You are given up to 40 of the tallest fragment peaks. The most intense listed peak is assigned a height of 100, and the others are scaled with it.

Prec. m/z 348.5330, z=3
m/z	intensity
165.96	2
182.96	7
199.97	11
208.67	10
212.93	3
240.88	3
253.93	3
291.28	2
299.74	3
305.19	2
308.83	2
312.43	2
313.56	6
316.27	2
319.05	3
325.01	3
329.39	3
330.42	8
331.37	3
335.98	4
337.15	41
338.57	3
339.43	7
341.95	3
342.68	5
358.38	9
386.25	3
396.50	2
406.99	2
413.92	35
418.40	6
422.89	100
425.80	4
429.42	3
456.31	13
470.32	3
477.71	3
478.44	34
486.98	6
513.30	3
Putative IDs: {"AQKGELLER": "55%", "AQEVAELKR": "15%"}
Precursor neutral mass: 1042.577 Da
Peaks accounted for, taking the likeliest candidate: y7++ at 422.89, y7-H2O++ at 413.92, b2 at 199.97

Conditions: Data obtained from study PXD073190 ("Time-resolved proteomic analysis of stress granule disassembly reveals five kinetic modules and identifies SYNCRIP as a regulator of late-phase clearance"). Source species: Homo sapiens. Conditions of this sample: strain: HEK293T; material: stress granule cores (cells); genotype: Halo-FLAG-G3BP1 expression; treatment: sodium arsenite stress then recovery, VL1 UV crosslinking; dose: 300 µM arsenite, 30 min; extract: anti-FLAG immunoprecipitation of G3BP1-proximal proteins. Proteins were proteolysed with trypsin. Instrument: LTQ Orbitrap (fragmentation by CID). Fragment masses are of low resolution, good to about 0.5 m/z.